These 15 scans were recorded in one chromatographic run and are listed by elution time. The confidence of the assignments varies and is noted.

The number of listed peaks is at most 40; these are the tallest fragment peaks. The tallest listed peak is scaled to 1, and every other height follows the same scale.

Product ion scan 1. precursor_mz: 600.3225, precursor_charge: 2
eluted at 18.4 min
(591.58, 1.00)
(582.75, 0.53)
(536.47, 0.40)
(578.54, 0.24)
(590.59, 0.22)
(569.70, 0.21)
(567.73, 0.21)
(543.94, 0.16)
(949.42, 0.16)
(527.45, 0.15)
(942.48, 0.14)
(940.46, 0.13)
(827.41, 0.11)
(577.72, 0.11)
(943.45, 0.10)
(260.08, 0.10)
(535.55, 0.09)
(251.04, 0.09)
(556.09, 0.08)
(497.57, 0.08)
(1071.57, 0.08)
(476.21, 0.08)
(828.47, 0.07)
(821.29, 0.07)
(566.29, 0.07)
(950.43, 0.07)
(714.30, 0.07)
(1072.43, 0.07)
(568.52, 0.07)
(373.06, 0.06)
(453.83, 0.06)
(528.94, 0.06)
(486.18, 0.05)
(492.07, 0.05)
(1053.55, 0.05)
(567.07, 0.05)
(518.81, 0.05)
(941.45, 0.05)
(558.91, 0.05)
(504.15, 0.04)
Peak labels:
| m/z | ion |
|---|---|
| 591.58 | precursor-H2O^2 |
| 536.47 | y9^2 |
| 527.45 | b9^2 or y9-H2O^2 |
| 942.48 | y8 |
| 940.46 | b8 |
| 827.41 | y7 |
| 943.45 | y8+i |
| 260.08 | y2 |
| 1071.57 | y9 |
| 828.47 | y7+i |
| 714.30 | b6 |
| 1072.43 | y9+i |
| 373.06 | b3 |
| 486.18 | y4 |
| 941.45 | b8+i |
Sequence: KEDANRPELK
Match confidence: 0.90
Theoretical neutral mass: 1198.6306 Da

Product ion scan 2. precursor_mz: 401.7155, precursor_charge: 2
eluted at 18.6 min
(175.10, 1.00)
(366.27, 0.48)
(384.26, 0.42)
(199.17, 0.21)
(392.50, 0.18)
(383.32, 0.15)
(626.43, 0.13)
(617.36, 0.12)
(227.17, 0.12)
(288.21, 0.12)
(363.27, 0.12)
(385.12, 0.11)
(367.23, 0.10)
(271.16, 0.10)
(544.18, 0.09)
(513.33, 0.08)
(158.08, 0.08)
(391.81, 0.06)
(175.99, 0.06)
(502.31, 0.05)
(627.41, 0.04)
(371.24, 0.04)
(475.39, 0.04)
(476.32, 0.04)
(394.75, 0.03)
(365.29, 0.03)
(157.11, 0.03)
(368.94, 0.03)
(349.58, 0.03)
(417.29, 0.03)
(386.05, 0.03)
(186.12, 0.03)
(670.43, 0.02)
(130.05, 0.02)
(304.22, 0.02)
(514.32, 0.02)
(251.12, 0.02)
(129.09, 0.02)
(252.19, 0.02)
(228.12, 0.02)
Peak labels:
| m/z | ion |
|---|---|
| 175.10 | y1 |
| 392.50 | precursor-H2O^2 |
| 617.36 | y5 |
| 502.31 | y4 |
| 371.24 | y3 |
| 157.11 | y1-H2O |
| 186.12 | b2 |
Sequence: GKDMPVR
Match confidence: 0.55
Alternatives: other - 0.45

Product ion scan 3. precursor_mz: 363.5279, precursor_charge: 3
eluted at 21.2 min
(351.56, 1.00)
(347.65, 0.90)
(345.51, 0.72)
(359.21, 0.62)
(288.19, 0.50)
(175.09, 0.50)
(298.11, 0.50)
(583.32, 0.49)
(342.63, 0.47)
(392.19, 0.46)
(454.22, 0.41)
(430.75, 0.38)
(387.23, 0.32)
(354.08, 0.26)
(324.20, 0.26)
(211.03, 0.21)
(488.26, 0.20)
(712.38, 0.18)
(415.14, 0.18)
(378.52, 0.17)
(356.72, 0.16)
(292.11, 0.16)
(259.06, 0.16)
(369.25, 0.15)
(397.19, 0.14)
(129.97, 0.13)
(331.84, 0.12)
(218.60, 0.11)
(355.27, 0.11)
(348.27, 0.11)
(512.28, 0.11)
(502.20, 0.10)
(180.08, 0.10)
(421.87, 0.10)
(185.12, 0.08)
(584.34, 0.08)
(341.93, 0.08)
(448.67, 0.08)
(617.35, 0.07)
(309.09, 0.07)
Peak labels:
| m/z | ion |
|---|---|
| 359.21 | y3 |
| 288.19 | y2 |
| 175.09 | y1 |
| 298.11 | b3-H2O |
| 392.19 | b7-H2O^2 |
| 430.75 | y7^2 |
| 387.23 | y6^2 |
| 211.03 | b2-H2O |
| 488.26 | y4 |
| 712.38 | b6-H2O |
| 356.72 | b6-H2O^2 |
| 292.11 | b5-H2O^2 |
| 180.08 | y3^2 |
| 421.87 | y7-H2O^2 |
| 448.67 | b8-H2O^2 |
| 617.35 | y5 |
| 309.09 | y5^2 |
Sequence: EVSREEAIR
Match confidence: 0.99
Theoretical neutral mass: 1087.5622 Da

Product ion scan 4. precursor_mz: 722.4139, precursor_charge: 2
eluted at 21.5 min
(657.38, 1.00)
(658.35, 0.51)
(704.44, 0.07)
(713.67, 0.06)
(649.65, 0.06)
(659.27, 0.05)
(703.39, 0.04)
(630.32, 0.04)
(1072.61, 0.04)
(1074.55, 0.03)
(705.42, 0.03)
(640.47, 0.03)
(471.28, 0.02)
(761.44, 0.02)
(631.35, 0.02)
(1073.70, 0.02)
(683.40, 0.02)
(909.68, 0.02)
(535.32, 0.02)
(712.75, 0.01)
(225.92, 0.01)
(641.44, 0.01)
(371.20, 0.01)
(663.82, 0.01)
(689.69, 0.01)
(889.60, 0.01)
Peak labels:
| m/z | ion |
|---|---|
| 1072.61 | b9 |
| 761.44 | y6 |
| 1073.70 | b9+i |
| 683.40 | b6 |
| 535.32 | y4 |
Sequence: KPSEIKPEYPKK
Match confidence: 0.98
Theoretical neutral mass: 1442.8133 Da

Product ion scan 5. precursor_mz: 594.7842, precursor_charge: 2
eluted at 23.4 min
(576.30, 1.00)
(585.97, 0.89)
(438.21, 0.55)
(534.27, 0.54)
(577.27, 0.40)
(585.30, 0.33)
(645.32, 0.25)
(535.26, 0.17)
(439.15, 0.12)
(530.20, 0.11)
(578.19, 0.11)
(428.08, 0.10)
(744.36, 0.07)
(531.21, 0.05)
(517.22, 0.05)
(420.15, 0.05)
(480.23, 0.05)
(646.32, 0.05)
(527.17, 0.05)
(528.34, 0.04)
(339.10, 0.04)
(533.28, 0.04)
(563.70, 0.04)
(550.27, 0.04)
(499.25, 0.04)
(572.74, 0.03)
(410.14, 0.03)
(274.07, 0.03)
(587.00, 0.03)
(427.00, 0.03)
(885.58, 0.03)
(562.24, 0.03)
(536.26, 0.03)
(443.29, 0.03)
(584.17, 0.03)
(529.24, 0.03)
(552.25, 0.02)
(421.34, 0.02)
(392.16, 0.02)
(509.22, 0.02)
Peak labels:
| m/z | ion |
|---|---|
| 585.97 | precursor-H2O^2 |
| 645.32 | y6 |
| 428.08 | b5-NH3 |
| 744.36 | y7 |
| 517.22 | y4 |
| 646.32 | y6+i |
| 527.17 | b6-NH3 |
| 499.25 | y4-H2O |
| 274.07 | y2 |
| 427.00 | b5-H2O |
| 584.17 | b7-NH3 |
Sequence: QGGSDVGANEVR
Match confidence: 0.90
Theoretical neutral mass: 1187.5531 Da

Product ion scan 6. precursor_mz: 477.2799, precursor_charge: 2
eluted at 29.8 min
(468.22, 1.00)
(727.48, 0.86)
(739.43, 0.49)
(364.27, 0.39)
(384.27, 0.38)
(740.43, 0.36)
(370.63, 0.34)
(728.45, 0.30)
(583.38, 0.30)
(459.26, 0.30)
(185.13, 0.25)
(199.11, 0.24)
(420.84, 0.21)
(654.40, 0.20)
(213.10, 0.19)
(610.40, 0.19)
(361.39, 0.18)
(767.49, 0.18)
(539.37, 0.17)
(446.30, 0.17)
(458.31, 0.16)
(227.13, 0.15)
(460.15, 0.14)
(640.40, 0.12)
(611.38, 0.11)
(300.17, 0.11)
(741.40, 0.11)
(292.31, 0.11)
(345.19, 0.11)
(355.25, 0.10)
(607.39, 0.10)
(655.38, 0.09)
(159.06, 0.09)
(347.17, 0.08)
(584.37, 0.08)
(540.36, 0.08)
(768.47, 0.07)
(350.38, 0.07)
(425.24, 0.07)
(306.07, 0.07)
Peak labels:
| m/z | ion |
|---|---|
| 468.22 | precursor-H2O^2 |
| 727.48 | y7 |
| 364.27 | y7^2 |
| 728.45 | y7+i |
| 583.38 | y5 |
| 420.84 | y8^2 |
| 458.31 | b5 |
| 227.13 | b2 |
| 640.40 | y6 |
| 292.31 | y5^2 |
| 584.37 | y5+i |
| 425.24 | y3 |
Sequence: ILSGSAHLR
Match confidence: 0.95
Theoretical neutral mass: 952.5454 Da

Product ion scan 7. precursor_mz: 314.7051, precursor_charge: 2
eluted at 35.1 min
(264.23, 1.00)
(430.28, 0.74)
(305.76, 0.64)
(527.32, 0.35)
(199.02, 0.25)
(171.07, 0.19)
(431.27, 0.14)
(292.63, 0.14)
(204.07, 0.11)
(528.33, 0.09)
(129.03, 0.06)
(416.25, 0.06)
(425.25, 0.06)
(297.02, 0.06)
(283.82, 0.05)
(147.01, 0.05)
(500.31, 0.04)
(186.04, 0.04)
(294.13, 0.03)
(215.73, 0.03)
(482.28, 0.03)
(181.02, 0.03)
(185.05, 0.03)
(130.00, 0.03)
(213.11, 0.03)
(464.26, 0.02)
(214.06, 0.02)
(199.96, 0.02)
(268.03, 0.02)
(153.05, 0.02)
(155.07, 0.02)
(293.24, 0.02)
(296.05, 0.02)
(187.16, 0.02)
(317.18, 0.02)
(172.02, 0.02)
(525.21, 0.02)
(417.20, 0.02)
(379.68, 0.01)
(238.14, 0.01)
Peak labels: none made
Sequence: unassigned

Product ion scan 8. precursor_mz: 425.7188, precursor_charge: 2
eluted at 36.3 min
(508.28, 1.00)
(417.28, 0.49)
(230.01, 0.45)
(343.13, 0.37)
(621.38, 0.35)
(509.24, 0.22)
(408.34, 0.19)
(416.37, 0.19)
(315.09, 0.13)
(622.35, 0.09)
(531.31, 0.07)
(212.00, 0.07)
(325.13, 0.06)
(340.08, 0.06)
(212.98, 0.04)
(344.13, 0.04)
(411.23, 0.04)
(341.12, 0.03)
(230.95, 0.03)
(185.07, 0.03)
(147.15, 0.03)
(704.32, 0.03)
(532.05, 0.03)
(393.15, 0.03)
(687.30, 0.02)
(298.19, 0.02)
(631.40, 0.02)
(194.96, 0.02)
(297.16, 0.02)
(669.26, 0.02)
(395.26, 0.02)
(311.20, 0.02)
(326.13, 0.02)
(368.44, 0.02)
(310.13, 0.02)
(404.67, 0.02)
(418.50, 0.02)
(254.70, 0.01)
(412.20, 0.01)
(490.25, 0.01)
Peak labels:
| m/z | ion |
|---|---|
| 508.28 | y4 |
| 230.01 | b2 |
| 343.13 | b3 |
| 621.38 | y5 |
| 509.24 | y4+i |
| 416.37 | precursor-H2O^2 |
| 315.09 | a3 |
| 622.35 | y5+i |
| 212.00 | b2-H2O |
| 325.13 | b3-H2O |
| 411.23 | y3 |
| 147.15 | y1 |
| 704.32 | b6 |
| 393.15 | y3-H2O |
| 687.30 | b6-NH3 |
| 490.25 | y4-H2O |
Sequence: DNIPTYK
Match confidence: 0.98
Theoretical neutral mass: 849.4232 Da

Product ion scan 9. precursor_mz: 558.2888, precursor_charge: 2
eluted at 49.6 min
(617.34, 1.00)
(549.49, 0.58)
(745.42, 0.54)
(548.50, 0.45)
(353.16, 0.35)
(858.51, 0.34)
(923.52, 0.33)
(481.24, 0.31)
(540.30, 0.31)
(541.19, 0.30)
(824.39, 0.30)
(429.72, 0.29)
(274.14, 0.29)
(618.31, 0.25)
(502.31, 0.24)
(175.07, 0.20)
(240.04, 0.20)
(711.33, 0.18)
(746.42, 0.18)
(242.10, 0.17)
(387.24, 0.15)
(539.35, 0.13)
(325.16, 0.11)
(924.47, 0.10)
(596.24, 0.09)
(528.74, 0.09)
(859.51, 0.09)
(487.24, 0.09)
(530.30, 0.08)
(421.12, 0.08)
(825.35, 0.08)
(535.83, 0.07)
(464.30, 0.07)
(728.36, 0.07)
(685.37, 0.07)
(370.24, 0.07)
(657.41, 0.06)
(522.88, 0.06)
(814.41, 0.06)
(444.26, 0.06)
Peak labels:
| m/z | ion |
|---|---|
| 617.34 | y5 |
| 549.49 | precursor-H2O^2 |
| 745.42 | y6 |
| 353.16 | b3-H2O |
| 858.51 | y7 |
| 923.52 | b8-H2O |
| 481.24 | b4-H2O |
| 824.39 | b7-H2O |
| 429.72 | y7^2 |
| 274.14 | y2 |
| 618.31 | y5+i |
| 502.31 | y4 |
| 175.07 | y1 |
| 240.04 | b2-H2O |
| 711.33 | b6-H2O |
| 746.42 | y6+i |
| 387.24 | y3 |
| 596.24 | b5-H2O |
| 859.51 | y7+i |
| 728.36 | y6-NH3 |
| 370.24 | y3-NH3 |
| 814.41 | a7 |
Sequence: EQLQDDIVR
Match confidence: 0.99
Theoretical neutral mass: 1114.5619 Da

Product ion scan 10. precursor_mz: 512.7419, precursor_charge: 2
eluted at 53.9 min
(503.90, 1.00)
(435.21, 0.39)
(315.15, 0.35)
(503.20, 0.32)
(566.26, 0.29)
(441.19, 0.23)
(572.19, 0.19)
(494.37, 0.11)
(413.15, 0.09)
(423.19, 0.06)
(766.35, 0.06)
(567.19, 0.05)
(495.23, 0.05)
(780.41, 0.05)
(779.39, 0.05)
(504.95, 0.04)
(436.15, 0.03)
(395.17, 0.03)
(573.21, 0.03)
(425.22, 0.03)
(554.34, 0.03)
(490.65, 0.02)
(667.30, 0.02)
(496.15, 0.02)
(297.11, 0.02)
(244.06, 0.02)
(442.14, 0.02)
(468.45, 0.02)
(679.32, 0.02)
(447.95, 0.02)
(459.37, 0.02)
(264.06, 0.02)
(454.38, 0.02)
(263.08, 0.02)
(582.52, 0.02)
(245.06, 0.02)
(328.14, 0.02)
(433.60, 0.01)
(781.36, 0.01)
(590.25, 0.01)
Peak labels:
| m/z | ion |
|---|---|
| 503.90 | precursor-H2O^2 |
| 435.21 | y3 |
| 566.26 | y4 |
| 441.19 | b4-H2O |
| 572.19 | b5-H2O |
| 766.35 | y6 |
| 567.19 | y4+i |
| 436.15 | y3+i |
| 573.21 | b5-H2O+i |
| 442.14 | b4-H2O+i |
Sequence: EESIMPYR
Match confidence: 0.95
Theoretical neutral mass: 1023.4695 Da

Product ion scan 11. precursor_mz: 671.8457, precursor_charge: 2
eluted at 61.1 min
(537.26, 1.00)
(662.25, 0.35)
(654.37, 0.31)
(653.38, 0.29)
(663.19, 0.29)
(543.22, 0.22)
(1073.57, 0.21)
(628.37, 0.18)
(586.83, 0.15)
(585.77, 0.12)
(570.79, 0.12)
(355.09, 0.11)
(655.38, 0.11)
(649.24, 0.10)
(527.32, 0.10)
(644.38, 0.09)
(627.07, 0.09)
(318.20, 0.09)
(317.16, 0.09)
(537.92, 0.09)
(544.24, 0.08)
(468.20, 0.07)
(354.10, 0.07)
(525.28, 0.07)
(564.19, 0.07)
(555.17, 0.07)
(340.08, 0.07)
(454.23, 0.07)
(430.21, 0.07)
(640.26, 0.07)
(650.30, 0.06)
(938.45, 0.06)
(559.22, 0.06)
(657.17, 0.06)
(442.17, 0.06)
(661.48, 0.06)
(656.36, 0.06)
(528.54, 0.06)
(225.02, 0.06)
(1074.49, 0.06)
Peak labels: none made
Sequence: no reliable match

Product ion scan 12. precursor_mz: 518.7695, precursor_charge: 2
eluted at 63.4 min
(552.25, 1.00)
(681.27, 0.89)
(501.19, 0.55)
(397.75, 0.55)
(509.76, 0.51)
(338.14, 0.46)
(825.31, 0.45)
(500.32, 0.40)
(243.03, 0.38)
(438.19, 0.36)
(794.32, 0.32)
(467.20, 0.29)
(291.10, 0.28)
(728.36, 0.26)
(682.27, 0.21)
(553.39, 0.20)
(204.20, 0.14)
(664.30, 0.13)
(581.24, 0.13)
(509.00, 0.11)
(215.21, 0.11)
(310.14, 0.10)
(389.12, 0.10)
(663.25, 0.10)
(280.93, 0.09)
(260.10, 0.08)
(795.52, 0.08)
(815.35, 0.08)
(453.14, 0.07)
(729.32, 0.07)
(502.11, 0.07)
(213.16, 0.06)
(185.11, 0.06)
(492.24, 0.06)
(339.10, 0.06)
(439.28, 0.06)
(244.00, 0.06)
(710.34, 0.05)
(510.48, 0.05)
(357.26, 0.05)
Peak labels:
| m/z | ion |
|---|---|
| 552.25 | y5 |
| 681.27 | y6 |
| 397.75 | y7^2 |
| 509.76 | precursor-H2O^2 |
| 338.14 | b3-H2O |
| 243.03 | b2 |
| 438.19 | y4 |
| 794.32 | y7 |
| 467.20 | b4-H2O |
| 291.10 | y3 |
| 728.36 | b6-H2O |
| 682.27 | y6+i |
| 553.39 | y5+i |
| 204.20 | y2 |
| 664.30 | y6-NH3 |
| 581.24 | b5-H2O |
| 215.21 | a2 |
| 663.25 | y6-H2O |
| 795.52 | y7+i |
| 815.35 | b7-H2O |
| 439.28 | y4+i |
Sequence: ELLENFSGK
Match confidence: 0.99
Theoretical neutral mass: 1035.5237 Da

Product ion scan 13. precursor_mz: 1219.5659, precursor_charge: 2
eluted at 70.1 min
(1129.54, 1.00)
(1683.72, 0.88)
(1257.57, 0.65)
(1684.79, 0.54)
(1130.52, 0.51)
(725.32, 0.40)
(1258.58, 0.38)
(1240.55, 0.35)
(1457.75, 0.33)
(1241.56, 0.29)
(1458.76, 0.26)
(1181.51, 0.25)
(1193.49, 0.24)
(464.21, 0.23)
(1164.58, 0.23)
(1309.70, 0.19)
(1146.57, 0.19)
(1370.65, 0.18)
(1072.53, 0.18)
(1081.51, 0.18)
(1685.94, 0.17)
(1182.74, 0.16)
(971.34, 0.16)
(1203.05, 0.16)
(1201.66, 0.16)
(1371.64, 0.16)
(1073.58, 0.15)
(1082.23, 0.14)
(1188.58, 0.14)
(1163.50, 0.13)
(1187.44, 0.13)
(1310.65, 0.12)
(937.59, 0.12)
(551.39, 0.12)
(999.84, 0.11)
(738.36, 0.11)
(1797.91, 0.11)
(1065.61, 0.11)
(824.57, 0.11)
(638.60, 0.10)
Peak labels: none made
Sequence: unknown

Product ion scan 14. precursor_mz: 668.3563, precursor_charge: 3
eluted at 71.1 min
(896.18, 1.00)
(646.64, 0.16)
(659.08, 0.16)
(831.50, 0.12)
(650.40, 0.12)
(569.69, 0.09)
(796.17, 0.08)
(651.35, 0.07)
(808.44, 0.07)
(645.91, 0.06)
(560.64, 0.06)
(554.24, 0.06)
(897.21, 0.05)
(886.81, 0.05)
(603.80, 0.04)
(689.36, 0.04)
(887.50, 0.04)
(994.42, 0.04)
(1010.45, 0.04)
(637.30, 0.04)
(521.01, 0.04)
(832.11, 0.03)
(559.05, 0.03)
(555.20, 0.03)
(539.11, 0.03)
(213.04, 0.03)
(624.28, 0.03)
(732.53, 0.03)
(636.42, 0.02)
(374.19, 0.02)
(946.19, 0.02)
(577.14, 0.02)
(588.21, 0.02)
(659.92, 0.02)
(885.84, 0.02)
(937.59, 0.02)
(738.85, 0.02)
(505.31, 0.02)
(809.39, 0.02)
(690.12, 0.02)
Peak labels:
| m/z | ion |
|---|---|
| 896.18 | y17^2 |
| 831.50 | y16^2 |
| 796.17 | y15^2 |
| 689.36 | y13^2 |
| 213.04 | b2 |
| 636.42 | y6 |
| 738.85 | y14^2 |
Sequence: LVEANVDVIVVDTAHGHSK
Match confidence: 0.90
Theoretical neutral mass: 2002.0484 Da

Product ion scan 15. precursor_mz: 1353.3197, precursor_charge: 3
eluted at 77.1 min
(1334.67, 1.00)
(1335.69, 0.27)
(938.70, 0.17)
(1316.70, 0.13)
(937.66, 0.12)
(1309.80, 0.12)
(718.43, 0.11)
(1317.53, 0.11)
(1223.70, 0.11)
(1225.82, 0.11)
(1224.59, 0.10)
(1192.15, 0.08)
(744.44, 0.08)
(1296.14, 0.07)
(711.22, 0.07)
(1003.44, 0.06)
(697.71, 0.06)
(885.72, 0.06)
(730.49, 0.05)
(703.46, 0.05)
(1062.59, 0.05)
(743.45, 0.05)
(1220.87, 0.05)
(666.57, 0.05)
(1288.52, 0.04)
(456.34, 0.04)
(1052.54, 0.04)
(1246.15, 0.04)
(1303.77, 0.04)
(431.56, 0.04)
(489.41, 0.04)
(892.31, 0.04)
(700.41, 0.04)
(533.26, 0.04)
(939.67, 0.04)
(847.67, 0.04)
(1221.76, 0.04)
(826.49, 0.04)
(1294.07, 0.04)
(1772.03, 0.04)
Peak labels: none made
Sequence: none found

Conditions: The sample was sourced from Thermaerobacillus caldiproteolyticus. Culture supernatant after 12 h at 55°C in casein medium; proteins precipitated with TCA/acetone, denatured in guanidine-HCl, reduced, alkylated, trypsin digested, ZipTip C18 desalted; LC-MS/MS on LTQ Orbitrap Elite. Recorded for this sample: strain: 1A02591; material: culture supernatant (secretome); medium: casein medium (0.3% casein, 0.2% yeast extract, artificial seawater, pH 7.5); time: 12 h growth at 55°C; extract: TCA/acetone precipitated proteins, trypsin digest; genome: JAEILW000000000. Peptides were produced with trypsin as the protease. For these measurements the instrument was LTQ Orbitrap Elite and fragmentation was done by CID. Fragment masses are of low resolution, good to about 0.5 m/z.